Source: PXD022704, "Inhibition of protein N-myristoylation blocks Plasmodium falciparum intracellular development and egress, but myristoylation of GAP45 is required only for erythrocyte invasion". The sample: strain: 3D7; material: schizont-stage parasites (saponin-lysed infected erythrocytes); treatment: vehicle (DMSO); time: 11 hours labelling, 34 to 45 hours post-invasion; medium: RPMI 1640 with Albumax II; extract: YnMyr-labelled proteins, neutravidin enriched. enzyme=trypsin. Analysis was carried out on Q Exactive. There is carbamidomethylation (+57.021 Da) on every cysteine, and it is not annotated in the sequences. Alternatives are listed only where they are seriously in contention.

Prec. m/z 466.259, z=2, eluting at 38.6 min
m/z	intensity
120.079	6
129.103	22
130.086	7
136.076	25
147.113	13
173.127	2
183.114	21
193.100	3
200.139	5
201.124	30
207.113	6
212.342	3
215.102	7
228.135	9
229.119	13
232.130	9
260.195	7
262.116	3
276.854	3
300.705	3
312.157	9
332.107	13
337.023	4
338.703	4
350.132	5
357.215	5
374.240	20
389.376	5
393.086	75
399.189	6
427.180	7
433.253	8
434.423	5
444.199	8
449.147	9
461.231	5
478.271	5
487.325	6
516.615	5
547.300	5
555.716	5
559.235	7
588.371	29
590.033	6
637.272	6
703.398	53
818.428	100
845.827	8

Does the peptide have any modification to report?
Modifications to report: none.

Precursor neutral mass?
The calculation (m/z − 1.00728) × 2 returns 930.503 Da.

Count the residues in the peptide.
Its length is 8 residues.

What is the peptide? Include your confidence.
IDDTLNIK
Confidence: fairly high, 95%

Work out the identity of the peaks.
818.43: y7, 703.40: y6, 201.12: a2, 588.37: y5, 129.10: y1-H2O, 374.24: y3, 147.11: y1, 229.12: b2, 332.11: DDT internal, 228.14: LN internal, 260.20: y2, 427.18: b4-H2O, 130.09: y1-NH3, 487.33: y4, 357.22: y3-NH3, 200.14: LN-CO internal

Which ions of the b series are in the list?
b2.

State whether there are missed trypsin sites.
No site was missed.

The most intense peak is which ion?
m/z 818.428 = y7; the last 7 residues (DDTLNIK), charge 1+.